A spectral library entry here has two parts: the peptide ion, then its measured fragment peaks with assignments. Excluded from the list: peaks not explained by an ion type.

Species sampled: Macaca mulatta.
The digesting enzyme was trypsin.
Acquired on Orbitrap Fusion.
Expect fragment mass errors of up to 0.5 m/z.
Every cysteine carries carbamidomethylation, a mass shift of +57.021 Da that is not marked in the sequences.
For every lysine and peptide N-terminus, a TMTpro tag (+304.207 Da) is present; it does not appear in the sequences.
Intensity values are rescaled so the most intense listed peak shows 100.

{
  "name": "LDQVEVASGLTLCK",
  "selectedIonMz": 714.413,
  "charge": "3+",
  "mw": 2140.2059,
  "moz": [451.3,452.3,530.3,573.9,593.4,602.3,611.4,612.4,658.9,700.4,724.5,725.5,756.9,760.5,766.0,825.5,826.5,846.0,889.6,988.6,1059.7,1146.7],
  "height": [16,2,6,4,13,4,78,15,15,22,12,4,100,2,7,10,3,5,3,4,4,2],
  "annotation": ["y1","y1 M+1","b7^2+","b8^2+","y2-H2O or b9-H2O^2+","b9^2+","y2","y2 M+1","b10^2+","b11-H2O^2+","y3","y3 M+1","b12-H2O^2+","b4","b12^2+","y4","y4 M+1","b13^2+","b5","b6","b7","b8"]
}
Probability correct: 0.99

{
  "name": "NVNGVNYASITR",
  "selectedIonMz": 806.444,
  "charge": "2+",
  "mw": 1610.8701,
  "moz": [419.2,518.3,547.4,632.4,760.5,788.5,824.5,902.5,905.6,980.6,1065.6,1094.6,1136.6,1193.7],
  "height": [27,37,21,22,22,81,30,31,20,32,27,100,39,34],
  "annotation": ["b1","b2","y5","b3","a5","b5","y7","b6","y8-H2O","y9","b7","y10","b8","y11"]
}
Probability correct: 0.99

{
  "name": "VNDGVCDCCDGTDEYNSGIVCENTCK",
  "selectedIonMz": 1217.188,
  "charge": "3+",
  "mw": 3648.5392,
  "moz": [451.3,611.4,712.5,789.4,790.4,826.5,827.4,875.1,949.5,955.5,1098.6,1115.6,1116.6,1133.5,1196.7,1224.6,1268.0,1384.8,1385.9,1431.1,1520.2,1624.1,1657.8,1658.8,1901.8],
  "height": [12,23,17,30,11,29,10,14,14,23,19,100,41,17,14,16,10,25,13,17,14,10,31,12,12],
  "annotation": ["y1","y2","y3","b5","b5 M+1","y4","y4 M+1","y12^2+","b6","y5","y6-NH3","y6","y6 M+1","b17^2+ or y17^2+","y7-H2O or a8","b8","b20^2+","y9","y9 M+1","y21^2+","b24^2+","y25^2+","b12","b12 M+1","b14"]
}
Probability correct: 0.99

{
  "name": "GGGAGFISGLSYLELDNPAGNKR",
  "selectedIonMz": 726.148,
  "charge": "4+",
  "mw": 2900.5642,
  "moz": [476.3,604.8,743.0,751.5,766.0,807.5,847.5,849.5,864.4,891.0,976.1,1019.6],
  "height": [26,66,29,61,100,55,83,33,77,93,34,27],
  "annotation": ["b3","b11^2+","b13^2+","b6","y11^2+","b14^2+","y12^2+","y5","b7 or b15^2+","y13^2+","y15^2+","y16^2+"]
}
Probability correct: 0.99

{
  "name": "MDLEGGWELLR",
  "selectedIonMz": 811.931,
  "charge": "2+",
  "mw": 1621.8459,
  "moz": [401.3,436.3,551.3,552.4,664.4,793.5,802.9,830.5,831.4,907.4,908.4,1072.7,1073.7,1093.5,1187.6,1222.6,1335.7,1448.8],
  "height": [8,9,62,12,12,47,24,41,15,15,11,100,18,8,26,33,15,20],
  "annotation": ["y3","b1","b2","b2 M+1","b3","b4","prec-H2O^2+","y7","y7 M+1","b6","b6 M+1","y9","y9 M+1","b7","y10","b8","b9","b10"]
}
Probability correct: 0.99